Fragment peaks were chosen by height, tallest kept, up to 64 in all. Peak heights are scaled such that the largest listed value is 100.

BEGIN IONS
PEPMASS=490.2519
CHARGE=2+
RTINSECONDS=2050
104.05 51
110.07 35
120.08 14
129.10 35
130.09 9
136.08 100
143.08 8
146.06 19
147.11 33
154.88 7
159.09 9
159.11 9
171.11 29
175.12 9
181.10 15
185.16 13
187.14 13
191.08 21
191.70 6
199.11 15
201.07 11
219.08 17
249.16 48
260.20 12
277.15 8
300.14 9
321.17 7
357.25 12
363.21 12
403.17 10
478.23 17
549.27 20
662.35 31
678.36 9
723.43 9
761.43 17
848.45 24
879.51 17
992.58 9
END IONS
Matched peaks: 104.05 (imm M), 129.10 (y1-H2O), 130.09 (y1-NH3), 147.11 (y1), 191.08 (a2), 201.07 (b2-H2O), 219.08 (b2), 260.20 (y2), 300.14 (b3-H2O), 363.21 (y3), 403.17 (LADC internal), 478.23 (y4), 549.27 (y5), 662.35 (y6), 848.45 (y8)
Potential peptides: {"MSVLADCLK": 0.99}
Error: +1.5 ppm
Explained intensity: 42%
Backbone bonds with an ion: 8 of 8
Residues the ladder does not order: none

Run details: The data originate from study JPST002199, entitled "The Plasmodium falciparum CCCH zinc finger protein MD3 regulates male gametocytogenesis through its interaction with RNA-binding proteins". Sample details: organism: Plasmodium falciparum. Protein digestion was performed with trypsin. Frag. method: HCD.